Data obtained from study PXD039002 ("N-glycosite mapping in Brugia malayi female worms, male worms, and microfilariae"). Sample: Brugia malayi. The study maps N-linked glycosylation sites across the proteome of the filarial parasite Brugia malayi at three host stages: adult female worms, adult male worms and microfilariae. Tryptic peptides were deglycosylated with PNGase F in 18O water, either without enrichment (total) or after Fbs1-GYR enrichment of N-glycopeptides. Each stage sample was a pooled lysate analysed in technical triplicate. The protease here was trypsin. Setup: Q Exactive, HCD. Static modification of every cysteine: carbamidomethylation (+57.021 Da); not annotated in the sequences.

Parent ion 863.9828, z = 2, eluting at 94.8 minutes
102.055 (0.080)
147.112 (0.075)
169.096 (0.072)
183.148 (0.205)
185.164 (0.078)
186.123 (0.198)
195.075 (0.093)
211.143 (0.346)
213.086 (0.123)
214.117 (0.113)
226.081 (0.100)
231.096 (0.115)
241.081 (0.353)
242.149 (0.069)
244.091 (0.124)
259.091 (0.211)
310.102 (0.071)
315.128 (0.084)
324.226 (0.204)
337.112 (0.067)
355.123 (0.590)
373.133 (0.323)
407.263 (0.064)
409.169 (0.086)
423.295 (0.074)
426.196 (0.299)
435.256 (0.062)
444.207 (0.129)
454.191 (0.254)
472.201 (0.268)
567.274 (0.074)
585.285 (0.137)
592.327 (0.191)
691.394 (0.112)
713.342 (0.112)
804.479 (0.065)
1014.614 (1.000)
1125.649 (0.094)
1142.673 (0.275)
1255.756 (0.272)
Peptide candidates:
1. EENVLQPLLVSSSAIK (high)
Chemical formula: C76H131N19O26
Monoisotopic mass: 1725.9513 Da
Mass error: -0.1 ppm
Share of listed intensity explained: 85%
Backbone bonds with an ion: 9 of 15
Source protein: T-complex protein 1 subunit delta (Bma-cct-4, A0A1I9G4C8)
Position in protein: 501-516
Labelled peaks: a1 (102.06), y1 (147.11), int(PL-CO) (183.15), int(NV-CO) (186.12), int(PL) (211.14), int(NV) (214.12), int(EN-H2O) (226.08), a2 (231.10), b2-H2O (241.08), int(LQ) (242.15), int(EN) (244.09), b2 (259.09), int(PLL) (324.23), b3-H2O (355.12), b3 (373.13), int(PLLV) (423.30), a4 (444.21), b4-H2O (454.19), b4 (472.20), b5-H2O (567.27), b5 (585.29), y6 (592.33), y7 (691.39), b6 (713.34), y8 (804.48), y10 (1014.61), y11-NH3 (1125.65), y11 (1142.67), y12 (1255.76)